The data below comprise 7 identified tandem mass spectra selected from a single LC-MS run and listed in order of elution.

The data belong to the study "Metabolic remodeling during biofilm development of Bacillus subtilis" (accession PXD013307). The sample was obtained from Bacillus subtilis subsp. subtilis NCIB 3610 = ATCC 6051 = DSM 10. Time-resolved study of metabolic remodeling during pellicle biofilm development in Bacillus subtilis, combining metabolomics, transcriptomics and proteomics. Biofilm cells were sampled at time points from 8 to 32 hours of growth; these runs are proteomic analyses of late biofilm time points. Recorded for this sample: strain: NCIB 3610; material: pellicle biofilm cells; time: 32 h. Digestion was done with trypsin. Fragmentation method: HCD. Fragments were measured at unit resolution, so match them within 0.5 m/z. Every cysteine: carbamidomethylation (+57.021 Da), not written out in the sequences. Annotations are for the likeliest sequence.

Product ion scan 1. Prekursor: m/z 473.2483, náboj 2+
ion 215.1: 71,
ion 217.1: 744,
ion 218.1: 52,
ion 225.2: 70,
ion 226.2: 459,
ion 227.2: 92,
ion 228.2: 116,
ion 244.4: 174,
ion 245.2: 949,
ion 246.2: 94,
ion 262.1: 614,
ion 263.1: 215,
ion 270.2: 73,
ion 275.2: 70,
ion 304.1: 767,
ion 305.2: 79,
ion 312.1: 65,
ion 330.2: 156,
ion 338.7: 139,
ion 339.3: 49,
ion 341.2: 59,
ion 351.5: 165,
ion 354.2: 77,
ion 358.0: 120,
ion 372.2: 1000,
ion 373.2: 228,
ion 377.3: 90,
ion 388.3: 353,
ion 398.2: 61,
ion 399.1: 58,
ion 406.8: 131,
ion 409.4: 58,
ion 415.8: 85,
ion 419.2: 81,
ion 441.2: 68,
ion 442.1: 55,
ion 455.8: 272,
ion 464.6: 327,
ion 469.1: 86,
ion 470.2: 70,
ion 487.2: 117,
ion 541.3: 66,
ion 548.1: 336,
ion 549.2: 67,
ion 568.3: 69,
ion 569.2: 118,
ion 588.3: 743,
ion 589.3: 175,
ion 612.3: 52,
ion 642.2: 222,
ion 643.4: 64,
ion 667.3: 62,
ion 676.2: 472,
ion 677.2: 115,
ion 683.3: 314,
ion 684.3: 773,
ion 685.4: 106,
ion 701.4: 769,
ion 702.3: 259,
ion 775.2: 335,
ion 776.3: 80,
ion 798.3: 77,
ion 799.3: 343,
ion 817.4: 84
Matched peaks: 275.2 -> y2, 372.2 -> y3, 487.2 -> y4, 244.4 -> y4^2+, 588.3 -> y5, 701.4 -> y6, 351.5 -> y6^2+, 415.8 -> y7^2+, 245.2 -> b2, 358.0 -> b3, 799.3 -> b7, 354.2 -> y3-18, 441.2 -> b4-18, 217.1 -> a2, 330.2 -> a3, 373.2 -> y3 iso1, 589.3 -> y5 iso1, 702.3 -> y6 iso1
Peptide candidates:
1) DEITDPKK: confident
Modified residues: none
Formula: C40H68N10O16
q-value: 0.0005
Protein: Cell division protein FtsA (ftsA, P28264)
Measured neutral mass: 944.482 Da

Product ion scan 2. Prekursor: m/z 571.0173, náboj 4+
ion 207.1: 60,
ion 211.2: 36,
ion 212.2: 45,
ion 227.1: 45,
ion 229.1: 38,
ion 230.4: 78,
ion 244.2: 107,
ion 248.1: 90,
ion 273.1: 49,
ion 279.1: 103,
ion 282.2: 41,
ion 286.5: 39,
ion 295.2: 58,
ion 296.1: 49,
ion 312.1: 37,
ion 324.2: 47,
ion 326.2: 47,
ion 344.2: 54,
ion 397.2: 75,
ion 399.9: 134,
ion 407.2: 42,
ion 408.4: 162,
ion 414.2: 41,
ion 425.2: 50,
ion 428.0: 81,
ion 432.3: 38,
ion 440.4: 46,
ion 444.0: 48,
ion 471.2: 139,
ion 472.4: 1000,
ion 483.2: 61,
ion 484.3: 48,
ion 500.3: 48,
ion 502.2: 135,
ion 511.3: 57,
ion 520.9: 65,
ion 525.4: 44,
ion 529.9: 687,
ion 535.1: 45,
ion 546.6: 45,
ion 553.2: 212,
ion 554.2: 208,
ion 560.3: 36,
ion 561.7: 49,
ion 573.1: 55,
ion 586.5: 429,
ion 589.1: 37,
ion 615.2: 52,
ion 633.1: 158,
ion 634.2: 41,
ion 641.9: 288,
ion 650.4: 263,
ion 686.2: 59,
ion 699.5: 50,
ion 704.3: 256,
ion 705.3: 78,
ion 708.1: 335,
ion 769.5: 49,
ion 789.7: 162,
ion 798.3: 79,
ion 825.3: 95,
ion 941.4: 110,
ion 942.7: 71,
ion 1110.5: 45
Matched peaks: 408.4 -> y6^2+, 529.9 -> y9^2+, 586.5 -> y10^2+, 650.4 -> y11^2+, 708.1 -> y12^2+, 789.7 -> y13^2+, 825.3 -> y14^2+, 273.1 -> b3, 502.2 -> b6, 633.1 -> b7, 704.3 -> b8, 1110.5 -> b11, 798.3 -> y6-17, 312.1 -> b4-18, 414.2 -> b5-17, 615.2 -> b7-18, 472.4 -> y12^3+ or y8^2+, 634.2 -> b7 iso1, 705.3 -> b8 iso1
Peptide candidates:
1) SGKGTAMAYDQIDGAPEERER: confident
Modified residues: none
Formula: C93H149N29O36S
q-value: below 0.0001
Protein: Elongation factor Tu (tuf, P33166)
Measured neutral mass: 2280.040 Da

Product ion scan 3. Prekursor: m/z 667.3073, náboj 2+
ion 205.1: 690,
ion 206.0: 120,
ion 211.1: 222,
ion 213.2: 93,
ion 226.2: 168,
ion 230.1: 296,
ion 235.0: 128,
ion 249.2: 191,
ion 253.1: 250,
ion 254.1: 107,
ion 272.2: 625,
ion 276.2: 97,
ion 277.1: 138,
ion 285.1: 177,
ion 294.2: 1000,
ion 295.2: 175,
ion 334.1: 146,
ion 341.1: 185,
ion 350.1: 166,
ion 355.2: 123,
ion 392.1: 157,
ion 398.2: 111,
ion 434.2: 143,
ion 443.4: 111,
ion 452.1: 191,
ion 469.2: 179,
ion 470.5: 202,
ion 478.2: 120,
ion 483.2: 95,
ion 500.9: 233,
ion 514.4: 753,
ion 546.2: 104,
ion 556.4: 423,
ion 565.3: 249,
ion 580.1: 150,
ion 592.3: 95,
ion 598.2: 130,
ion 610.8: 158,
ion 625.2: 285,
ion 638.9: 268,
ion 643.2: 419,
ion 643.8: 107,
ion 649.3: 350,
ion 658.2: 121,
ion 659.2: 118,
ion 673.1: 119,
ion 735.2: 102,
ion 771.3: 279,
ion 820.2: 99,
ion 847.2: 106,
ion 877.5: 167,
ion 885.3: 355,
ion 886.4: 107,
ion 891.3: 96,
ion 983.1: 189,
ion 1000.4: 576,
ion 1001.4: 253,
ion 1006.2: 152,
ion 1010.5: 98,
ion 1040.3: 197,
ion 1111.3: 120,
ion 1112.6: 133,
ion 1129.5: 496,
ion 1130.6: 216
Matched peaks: 294.2 -> y2, 514.4 -> y4, 643.2 -> y5, 771.3 -> y6, 885.3 -> y7, 443.4 -> y7^2+, 1000.4 -> y8, 500.9 -> y8^2+, 1129.5 -> y9, 565.3 -> y9^2+, 638.9 -> y10^2+, 205.1 -> b2, 334.1 -> b3, 820.2 -> b7, 877.5 -> b8, 1040.3 -> b9, 276.2 -> y2-18, 277.1 -> y2-17, 625.2 -> y5-18, 556.4 -> y9-18^2+, 546.2 -> b5-17, 658.2 -> precursor-18^2+, 886.4 -> y7 iso1, 1001.4 -> y8 iso1, 1130.6 -> y9 iso1
Peptide candidates:
1) GFEDNKEGYFK: confident
Modified residues: none
Formula: C61H84N14O20
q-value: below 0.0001
Protein: Oligopeptide-binding protein OppA (oppA, P24141)
Measured neutral mass: 1332.600 Da

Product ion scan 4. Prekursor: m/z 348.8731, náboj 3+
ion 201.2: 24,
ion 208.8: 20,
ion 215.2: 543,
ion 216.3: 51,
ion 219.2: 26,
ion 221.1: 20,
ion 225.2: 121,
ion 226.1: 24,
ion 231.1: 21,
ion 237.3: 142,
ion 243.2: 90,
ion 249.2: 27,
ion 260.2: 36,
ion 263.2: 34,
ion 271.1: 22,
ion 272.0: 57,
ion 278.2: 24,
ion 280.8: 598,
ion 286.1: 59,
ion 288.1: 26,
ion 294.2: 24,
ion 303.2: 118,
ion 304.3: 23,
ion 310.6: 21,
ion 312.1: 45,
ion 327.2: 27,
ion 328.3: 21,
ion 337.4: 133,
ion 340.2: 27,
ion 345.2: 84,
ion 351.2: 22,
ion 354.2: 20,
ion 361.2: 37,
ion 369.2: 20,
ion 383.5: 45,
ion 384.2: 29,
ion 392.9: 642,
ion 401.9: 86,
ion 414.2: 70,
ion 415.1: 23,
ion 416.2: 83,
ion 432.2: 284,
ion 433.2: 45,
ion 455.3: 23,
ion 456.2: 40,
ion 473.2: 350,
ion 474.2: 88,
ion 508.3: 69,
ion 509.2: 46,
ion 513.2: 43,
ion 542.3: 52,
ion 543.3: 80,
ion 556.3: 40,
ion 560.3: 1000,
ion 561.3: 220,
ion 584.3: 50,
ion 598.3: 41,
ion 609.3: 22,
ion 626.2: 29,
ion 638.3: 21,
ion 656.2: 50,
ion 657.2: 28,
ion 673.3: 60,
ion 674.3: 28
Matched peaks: 303.2 -> y2, 416.2 -> y3, 473.2 -> y4, 237.3 -> y4^2+, 560.3 -> y5, 280.8 -> y5^2+, 673.3 -> y6, 337.4 -> y6^2+, 225.2 -> y6^3+, 401.9 -> y7^2+, 543.3 -> y5-17, 392.9 -> y7-18^2+, 243.2 -> b2 or b4^2+, 474.2 -> y4 iso1, 561.3 -> y5 iso1, 674.3 -> y6 iso1
Peptide candidates:
1) EIEISGIRK: confident
Modified residues: none
Formula: C45H81N13O15
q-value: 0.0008
Protein: Probable N-acetyl-LL-diaminopimelate aminotransferase (dapX, P16524)
Measured neutral mass: 1043.597 Da

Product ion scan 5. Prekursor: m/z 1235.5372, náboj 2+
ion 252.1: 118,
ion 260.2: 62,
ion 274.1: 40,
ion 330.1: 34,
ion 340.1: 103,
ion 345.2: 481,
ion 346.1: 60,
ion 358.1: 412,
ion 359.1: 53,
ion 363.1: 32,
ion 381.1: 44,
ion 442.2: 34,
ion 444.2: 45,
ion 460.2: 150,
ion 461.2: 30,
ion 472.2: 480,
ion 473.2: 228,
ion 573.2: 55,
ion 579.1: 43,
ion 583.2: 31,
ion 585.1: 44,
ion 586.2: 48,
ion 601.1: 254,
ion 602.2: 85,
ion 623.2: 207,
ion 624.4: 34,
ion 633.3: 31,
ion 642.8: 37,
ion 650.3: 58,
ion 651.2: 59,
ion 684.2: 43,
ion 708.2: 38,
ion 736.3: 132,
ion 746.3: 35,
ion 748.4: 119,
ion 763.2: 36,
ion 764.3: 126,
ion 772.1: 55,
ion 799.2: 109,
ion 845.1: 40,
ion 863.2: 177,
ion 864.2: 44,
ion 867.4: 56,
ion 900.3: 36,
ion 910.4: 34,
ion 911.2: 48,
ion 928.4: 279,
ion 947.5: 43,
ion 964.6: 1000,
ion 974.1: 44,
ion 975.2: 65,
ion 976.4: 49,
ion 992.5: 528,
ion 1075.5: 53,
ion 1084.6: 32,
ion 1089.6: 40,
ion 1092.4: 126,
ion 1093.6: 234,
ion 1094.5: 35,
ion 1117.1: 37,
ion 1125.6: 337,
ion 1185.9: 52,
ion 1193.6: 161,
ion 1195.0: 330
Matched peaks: 274.1 -> y2, 345.2 -> y3, 460.2 -> y4, 623.2 -> y5, 736.3 -> y6, 867.4 -> y7, 964.6 -> y8, 1092.4 -> y9, 1193.6 -> y10, 1125.6 -> y19^2+, 358.1 -> b3, 472.2 -> b4, 601.1 -> b5, 748.4 -> b6, 863.2 -> b7, 992.5 -> b8, 1089.6 -> b9, 442.2 -> y4-18, 947.5 -> y8-17, 1075.5 -> y9-17, 340.1 -> b3-18, 583.2 -> b5-18, 975.2 -> b8-17, 330.1 -> a3, 444.2 -> a4, 573.2 -> a5, 359.1 -> b3 iso1, 461.2 -> y4 iso1, 602.2 -> b5 iso1, 624.4 -> y5 iso1, 864.2 -> b7 iso1
Peptide candidates:
1) YGHNEM[Oxidation]DEPSTTQPMLYDAVR: confident
Modified residues: oxidation on M6
Formula: C104H156N28O38S2
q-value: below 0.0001
Protein: 2-oxoglutarate dehydrogenase E1 component (odhA, P23129)
Measured neutral mass: 2469.060 Da

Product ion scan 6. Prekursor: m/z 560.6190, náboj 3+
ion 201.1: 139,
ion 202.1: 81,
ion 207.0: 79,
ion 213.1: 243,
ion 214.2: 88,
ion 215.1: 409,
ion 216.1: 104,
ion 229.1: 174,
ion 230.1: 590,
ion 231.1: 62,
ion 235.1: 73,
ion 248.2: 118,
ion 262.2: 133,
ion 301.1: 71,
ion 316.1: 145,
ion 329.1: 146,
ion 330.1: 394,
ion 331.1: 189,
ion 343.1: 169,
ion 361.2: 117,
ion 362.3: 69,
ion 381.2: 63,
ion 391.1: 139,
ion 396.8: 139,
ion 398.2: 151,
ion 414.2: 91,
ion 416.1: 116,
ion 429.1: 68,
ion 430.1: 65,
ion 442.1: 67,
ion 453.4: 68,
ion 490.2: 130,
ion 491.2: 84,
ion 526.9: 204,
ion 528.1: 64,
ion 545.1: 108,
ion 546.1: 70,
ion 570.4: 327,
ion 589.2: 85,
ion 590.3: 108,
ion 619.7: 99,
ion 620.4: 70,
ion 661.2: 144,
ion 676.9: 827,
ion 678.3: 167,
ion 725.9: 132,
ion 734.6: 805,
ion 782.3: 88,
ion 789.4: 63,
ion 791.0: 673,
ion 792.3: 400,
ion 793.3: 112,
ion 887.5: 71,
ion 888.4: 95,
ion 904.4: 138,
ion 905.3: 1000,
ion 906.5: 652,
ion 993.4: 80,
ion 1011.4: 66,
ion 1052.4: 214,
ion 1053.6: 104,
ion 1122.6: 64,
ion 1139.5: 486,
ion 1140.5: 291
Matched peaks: 262.2 -> y2, 391.1 -> y3, 661.2 -> y5, 792.3 -> y6, 396.8 -> y6^2+, 905.3 -> y7, 453.4 -> y7^2+, 1052.4 -> y8, 526.9 -> y8^2+, 1139.5 -> y9, 570.4 -> y9^2+, 619.7 -> y10^2+, 676.9 -> y11^2+, 734.6 -> y12^2+, 791.0 -> y13^2+, 213.1 -> b2, 442.1 -> b4, 888.4 -> b8, 887.5 -> y7-18, 793.3 -> y6 iso1, 906.5 -> y7 iso1, 1053.6 -> y8 iso1, 1140.5 -> y9 iso1
Peptide candidates:
1) VLDNVSFIMNREDK: confident
Modified residues: none
Formula: C72H118N20O24S
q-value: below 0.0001
Protein: Uncharacterized ABC transporter ATP-binding protein YkpA (ykpA, O31716)
Measured neutral mass: 1678.835 Da

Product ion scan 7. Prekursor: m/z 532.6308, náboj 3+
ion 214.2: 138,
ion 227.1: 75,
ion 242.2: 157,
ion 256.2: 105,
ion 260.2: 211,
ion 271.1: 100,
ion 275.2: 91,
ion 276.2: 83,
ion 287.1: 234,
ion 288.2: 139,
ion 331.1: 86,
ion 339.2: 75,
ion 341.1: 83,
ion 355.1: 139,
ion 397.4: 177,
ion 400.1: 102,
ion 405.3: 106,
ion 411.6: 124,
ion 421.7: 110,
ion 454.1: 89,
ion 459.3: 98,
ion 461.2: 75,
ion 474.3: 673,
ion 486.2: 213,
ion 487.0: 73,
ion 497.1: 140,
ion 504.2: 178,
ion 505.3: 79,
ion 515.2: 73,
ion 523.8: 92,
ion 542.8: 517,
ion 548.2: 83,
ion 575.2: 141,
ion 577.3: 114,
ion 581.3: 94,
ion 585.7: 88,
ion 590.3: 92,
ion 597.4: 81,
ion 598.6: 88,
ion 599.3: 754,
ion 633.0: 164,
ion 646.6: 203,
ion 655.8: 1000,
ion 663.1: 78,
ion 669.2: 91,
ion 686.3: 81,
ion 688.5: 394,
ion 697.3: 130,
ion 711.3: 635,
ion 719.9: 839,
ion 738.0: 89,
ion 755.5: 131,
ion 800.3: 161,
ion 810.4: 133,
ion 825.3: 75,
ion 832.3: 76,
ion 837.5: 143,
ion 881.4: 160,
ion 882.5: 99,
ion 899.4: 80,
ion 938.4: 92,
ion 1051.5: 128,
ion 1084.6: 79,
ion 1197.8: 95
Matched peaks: 405.3 -> y3, 504.2 -> y4, 575.2 -> y5, 832.3 -> y8, 585.7 -> y12^2+, 256.2 -> b3, 355.1 -> b4, 711.3 -> b16^2+, 486.2 -> y4-18
Peptide candidates:
1) ALAVAPGLADAAAVETR: probable
Modified residues: none
Formula: C69H118N20O23
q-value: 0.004
Protein: Uncharacterized oxidoreductase YurR (yurR, O32159)
Measured neutral mass: 1594.871 Da